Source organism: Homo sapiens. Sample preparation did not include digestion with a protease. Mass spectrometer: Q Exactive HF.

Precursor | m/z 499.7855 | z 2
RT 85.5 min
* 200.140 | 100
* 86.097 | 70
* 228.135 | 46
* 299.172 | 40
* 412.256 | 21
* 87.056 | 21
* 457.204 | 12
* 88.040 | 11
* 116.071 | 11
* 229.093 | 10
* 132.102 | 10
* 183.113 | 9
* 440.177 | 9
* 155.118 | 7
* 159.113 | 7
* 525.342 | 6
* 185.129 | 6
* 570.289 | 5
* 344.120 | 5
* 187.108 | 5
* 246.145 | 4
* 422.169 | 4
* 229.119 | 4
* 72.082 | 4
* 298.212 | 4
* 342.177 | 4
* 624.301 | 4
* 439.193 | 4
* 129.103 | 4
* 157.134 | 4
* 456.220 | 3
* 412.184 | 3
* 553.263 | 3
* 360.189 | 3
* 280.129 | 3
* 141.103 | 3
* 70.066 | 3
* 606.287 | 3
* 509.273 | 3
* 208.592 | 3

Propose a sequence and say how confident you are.
1. NIAILNNNL (confidence 99%)

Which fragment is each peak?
[(86.097, "imm(L/I)"), (87.056, "a1"), (132.102, "y1"), (157.134, "int(IA-CO)"), (185.129, "int(IA)"), (200.140, "a2"), (228.135, "b2"), (229.093, "int(NN)"), (229.119, "y2-NH3"), (246.145, "y2"), (298.212, "int(IAI)"), (299.172, "b3"), (342.177, "y3-H2O"), (360.189, "y3"), (412.256, "b4"), (456.220, "y4-H2O"), (457.204, "y4-NH3"), (525.342, "b5"), (570.289, "y5-NH3")]

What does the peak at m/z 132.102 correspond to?
The peak at m/z 132.102 is y1: the last residue (L), charge 1+.

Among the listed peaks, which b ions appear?
b2, b3, b4 and b5.

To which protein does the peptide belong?
HLA class II histocompatibility antigen, DP alpha 1 chain (HLA-DPA1, P20036), residues 93 to 101.

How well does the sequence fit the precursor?
We calculate m/z 499.7851, so the error is +0.8 ppm.